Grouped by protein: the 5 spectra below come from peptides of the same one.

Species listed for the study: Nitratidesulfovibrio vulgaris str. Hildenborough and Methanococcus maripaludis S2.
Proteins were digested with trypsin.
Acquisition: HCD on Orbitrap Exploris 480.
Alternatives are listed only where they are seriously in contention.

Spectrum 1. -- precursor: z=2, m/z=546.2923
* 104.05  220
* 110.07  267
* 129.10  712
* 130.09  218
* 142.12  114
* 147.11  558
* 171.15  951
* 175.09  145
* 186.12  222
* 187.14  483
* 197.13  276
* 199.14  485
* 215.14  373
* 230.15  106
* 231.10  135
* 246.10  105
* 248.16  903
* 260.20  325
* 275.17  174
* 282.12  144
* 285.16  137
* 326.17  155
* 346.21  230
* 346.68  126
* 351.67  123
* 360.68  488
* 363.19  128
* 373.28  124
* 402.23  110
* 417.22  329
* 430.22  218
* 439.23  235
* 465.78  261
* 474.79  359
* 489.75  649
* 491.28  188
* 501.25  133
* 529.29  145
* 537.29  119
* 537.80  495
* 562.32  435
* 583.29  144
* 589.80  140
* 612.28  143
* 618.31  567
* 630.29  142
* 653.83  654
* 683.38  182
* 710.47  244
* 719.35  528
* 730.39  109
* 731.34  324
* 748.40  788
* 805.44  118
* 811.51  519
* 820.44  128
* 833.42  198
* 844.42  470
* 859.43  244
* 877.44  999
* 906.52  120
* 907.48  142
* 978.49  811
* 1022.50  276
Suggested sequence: ITEWAKDTK, probability 0.99
Ions assigned: y1-H2O+ = 129.10, y1-NH3+ = 130.09, y1+ = 147.11, a2+ = 187.14, b2-H2O+ = 197.13, b2+ = 215.14, y2-H2O+ = 230.15, internal-TE = 231.10, y2+ = 248.16, b3-H2O+ = 326.17, y3+ = 363.19, y7-H2O++ = 430.22, y7++ = 439.23, y8++ = 489.75, y4+ = 491.28, internal-WAKD = 501.25, parent-H2O++ = 537.29, y5+ = 562.32, b5-H2O+ = 583.29, y6-H2O+ = 730.39, y6+ = 748.40, b7+ = 844.42, y7-H2O+ = 859.43, y7+ = 877.44, y8+ = 978.49
Probably co-isolated: VVMAGGVDSHSHIAGAK, 3+, precursor 545.95. Ions: b2+ = 199.14, y3+ = 275.17, y4+ = 346.21, y7+ = 683.38, y9+ = 907.48, y10+ = 1022.50

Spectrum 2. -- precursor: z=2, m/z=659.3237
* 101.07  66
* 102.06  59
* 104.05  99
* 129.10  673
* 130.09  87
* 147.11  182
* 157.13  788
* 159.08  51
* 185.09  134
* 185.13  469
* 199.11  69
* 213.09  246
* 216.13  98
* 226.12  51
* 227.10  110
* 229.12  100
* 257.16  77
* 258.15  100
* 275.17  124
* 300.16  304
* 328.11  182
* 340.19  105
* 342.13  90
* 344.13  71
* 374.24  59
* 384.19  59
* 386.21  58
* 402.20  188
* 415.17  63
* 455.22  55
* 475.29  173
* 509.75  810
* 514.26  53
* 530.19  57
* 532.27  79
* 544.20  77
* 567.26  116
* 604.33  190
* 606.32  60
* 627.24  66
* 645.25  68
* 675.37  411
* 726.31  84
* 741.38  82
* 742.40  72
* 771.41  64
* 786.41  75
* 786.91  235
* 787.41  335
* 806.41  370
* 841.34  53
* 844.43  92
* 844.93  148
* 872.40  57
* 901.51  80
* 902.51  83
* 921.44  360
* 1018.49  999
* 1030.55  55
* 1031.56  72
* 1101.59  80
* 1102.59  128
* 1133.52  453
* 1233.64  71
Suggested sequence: ALDPDMAETVQK, probability 0.99
Ions assigned: imm(Q) = 101.07, imm(E) = 102.06, imm(M) = 104.05, y1-H2O+ = 129.10, y1-NH3+ = 130.09, y1+ = 147.11, a2+ = 157.13, internal-DP-CO = 185.09, b2+ = 185.13, internal-DP = 213.09, internal-LD = 229.12, y2-H2O+ = 257.16, y2-NH3+ = 258.15, y2+ = 275.17, b3+ = 300.16, internal-DPD = 328.11, internal-PDM = 344.13, y3+ = 374.24, internal-PDMA = 415.17, y4+ = 475.29, y9++ = 509.75, internal-PDMAE = 544.20, y10++ = 567.26, y5+ = 604.33, internal-PDMAET = 645.25, y6+ = 675.37, y7+ = 806.41, y8+ = 921.44, y9+ = 1018.49, y10+ = 1133.52
Probably co-isolated: ASKDPELMAELQKEQQK, 3+, precursor 658.34. Ions: b2+ = 159.08, b4+ = 402.20, y4+ = 532.27, b7+ = 741.38, y7+ = 901.51, y8+ = 1030.55, y9+ = 1101.59

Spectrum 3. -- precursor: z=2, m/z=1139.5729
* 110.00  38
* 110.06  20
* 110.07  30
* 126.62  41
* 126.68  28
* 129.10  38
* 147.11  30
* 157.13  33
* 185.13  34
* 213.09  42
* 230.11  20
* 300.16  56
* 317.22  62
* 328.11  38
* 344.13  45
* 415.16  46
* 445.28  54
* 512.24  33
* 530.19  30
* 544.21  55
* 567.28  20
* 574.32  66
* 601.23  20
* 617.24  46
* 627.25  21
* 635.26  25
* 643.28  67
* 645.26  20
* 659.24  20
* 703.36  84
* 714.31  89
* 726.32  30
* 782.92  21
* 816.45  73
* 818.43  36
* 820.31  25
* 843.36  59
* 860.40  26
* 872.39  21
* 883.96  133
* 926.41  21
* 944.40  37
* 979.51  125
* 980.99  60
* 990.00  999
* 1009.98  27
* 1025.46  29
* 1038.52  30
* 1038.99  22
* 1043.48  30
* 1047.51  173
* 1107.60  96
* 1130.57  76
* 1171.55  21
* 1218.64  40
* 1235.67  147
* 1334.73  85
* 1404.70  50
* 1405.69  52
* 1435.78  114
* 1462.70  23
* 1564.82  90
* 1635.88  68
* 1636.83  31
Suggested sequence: ALDPDMAETVQKYLEEQGIK, probability 0.99
Ions assigned: y1-H2O+ = 129.10, y1+ = 147.11, a2+ = 157.13, b2+ = 185.13, internal-DP = 213.09, b3+ = 300.16, y3+ = 317.22, internal-DPD = 328.11, internal-PDM = 344.13, internal-PDMA = 415.16, y4+ = 445.28, b5+ = 512.24, internal-PDMAE = 544.21, y5+ = 574.32, b6+ = 643.28, internal-PDMAET = 645.26, y6+ = 703.36, b7+ = 714.31, y13++ = 782.92, y7+ = 816.45, y14++ = 818.43, b8+ = 843.36, y15++ = 883.96, b9-H2O+ = 926.41, b9+ = 944.40, y8+ = 979.51, y17-H2O++ = 980.99, y17++ = 990.00, b18++ = 1009.98, b10-H2O+ = 1025.46, y18-NH3++ = 1038.99, b10+ = 1043.48, y18++ = 1047.51, y9+ = 1107.60, parent-H2O++ = 1130.57, y10-NH3+ = 1218.64, y10+ = 1235.67, y11+ = 1334.73, y12+ = 1435.78, b13+ = 1462.70, y13+ = 1564.82, y14+ = 1635.88

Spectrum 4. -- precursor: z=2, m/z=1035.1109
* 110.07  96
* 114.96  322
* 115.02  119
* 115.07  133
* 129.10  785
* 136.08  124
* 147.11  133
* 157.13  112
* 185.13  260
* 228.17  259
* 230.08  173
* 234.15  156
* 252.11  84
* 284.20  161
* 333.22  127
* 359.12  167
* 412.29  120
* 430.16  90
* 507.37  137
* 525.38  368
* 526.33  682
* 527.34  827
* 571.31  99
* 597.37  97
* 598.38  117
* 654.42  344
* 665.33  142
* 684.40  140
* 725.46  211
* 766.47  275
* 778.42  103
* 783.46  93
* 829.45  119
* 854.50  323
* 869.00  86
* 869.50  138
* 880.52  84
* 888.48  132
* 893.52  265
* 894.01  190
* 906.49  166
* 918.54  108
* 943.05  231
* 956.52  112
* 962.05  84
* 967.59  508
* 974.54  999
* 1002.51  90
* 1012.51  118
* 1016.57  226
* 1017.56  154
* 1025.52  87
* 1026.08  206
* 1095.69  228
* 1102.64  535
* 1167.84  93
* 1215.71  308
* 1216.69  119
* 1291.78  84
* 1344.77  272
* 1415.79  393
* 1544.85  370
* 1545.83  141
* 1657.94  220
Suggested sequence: AIVKLEAEIKPVLNSMVSK, probability 0.99
Ions assigned: y1-H2O+ = 129.10, y1+ = 147.11, a2+ = 157.13, b2+ = 185.13, internal-VK = 228.17, y2+ = 234.15, b3+ = 284.20, y3+ = 333.22, b4+ = 412.29, b5-H2O+ = 507.37, b5+ = 525.38, b6+ = 654.42, y6+ = 665.33, b7+ = 725.46, y7+ = 778.42, y15++ = 829.45, b8+ = 854.50, b16++ = 869.00, b16++ iso1 = 869.50, y16++ = 893.52, b17++ = 918.54, y17++ = 943.05, y9-H2O+ = 956.52, b18++ = 962.05, b9+ = 967.59, y9+ = 974.54, parent-H2O++ = 1026.08, b10+ = 1095.69, y10+ = 1102.64, y11+ = 1215.71, b12+ = 1291.78, y12+ = 1344.77, y13+ = 1415.79, y14+ = 1544.85, y15+ = 1657.94

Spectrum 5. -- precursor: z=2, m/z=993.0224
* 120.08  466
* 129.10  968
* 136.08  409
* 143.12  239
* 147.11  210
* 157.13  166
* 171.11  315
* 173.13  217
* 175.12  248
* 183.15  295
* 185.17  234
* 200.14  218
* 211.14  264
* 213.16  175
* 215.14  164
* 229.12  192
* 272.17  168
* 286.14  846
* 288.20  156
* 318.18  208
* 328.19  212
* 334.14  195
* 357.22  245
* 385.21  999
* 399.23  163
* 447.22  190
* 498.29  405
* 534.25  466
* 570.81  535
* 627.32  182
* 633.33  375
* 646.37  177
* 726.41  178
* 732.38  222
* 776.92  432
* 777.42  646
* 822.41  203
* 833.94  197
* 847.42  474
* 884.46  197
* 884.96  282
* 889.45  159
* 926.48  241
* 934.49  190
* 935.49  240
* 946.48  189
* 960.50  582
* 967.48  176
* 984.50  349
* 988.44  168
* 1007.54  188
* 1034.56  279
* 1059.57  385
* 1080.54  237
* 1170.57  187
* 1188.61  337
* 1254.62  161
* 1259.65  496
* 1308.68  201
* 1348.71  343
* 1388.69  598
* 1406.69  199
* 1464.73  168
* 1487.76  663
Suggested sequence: GIDVIVEAEVLDVVSGENK, probability 0.90
Ions assigned: y1-H2O+ = 129.10, a2+ = 143.12, y1+ = 147.11, b2+ = 171.11, internal-VI-CO = 185.17, internal-VI = 213.16, internal-ID = 229.12, b3+ = 286.14, internal-IDV = 328.19, a4+ = 357.22, b4+ = 385.21, y4+ = 447.22, b5+ = 498.29, y5+ = 534.25, y6+ = 633.33, b7+ = 726.41, y7+ = 732.38, y8+ = 847.42, b9+ = 926.48, y9+ = 960.50, parent-NH3++ = 984.50, b10-H2O+ = 1007.54, y10+ = 1059.57, y11+ = 1188.61, y12+ = 1259.65, y13+ = 1388.69, y14+ = 1487.76

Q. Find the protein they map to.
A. NAD(P)H: rubredoxin oxidoreductase (NPOR) (MMP1259, Q6LXT8, Methanococcus maripaludis).

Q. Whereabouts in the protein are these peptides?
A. GIDVIVEAEVLDVVSGENK (70-88), ITEWAKDTK (138-146), ALDPDMAETVQK (184-195), ALDPDMAETVQKYLEEQGIK (184-203), AIVKLEAEIKPVLNSMVSK (308-326).

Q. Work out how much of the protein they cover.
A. The peptides include 67 of the 442 residues of the protein (15%).